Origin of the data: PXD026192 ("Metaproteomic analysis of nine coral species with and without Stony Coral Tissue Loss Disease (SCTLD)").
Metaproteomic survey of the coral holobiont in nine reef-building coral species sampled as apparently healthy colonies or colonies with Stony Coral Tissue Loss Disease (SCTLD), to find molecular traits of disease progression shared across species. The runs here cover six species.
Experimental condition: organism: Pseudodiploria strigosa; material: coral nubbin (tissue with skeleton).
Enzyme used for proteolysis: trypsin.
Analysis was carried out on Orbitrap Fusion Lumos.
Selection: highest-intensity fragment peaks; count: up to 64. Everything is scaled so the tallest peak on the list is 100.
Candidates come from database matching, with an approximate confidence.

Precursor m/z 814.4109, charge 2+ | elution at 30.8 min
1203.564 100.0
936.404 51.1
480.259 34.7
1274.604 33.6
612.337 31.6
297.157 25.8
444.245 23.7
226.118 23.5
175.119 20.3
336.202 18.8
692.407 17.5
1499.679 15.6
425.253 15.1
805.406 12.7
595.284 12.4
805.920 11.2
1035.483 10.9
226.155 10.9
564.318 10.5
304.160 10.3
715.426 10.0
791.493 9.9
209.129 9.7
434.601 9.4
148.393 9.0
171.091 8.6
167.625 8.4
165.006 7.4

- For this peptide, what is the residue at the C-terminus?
  The residue is arginine (R).

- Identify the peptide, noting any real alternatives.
  1) KPQAPAVPEDDGFTR (prob. 99%)

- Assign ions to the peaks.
  175.119  y1
209.129  b2-NH3
226.118  int(PQ)
226.155  b2
297.157  int(PQA)
336.202  b3-H2O
425.253  b4
480.259  y4
564.318  int(PQAPAV)
595.284  y5
692.407  b7
805.406  precursor-H2O++
936.404  y8
1035.483  y9
1203.564  y11
1274.604  y12

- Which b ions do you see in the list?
  b2, b4 and b7.

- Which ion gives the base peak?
  The peak at m/z 1203.564 belongs to y11, i.e. the last 11 residues (PAVPEDDGFTR), charge 1+.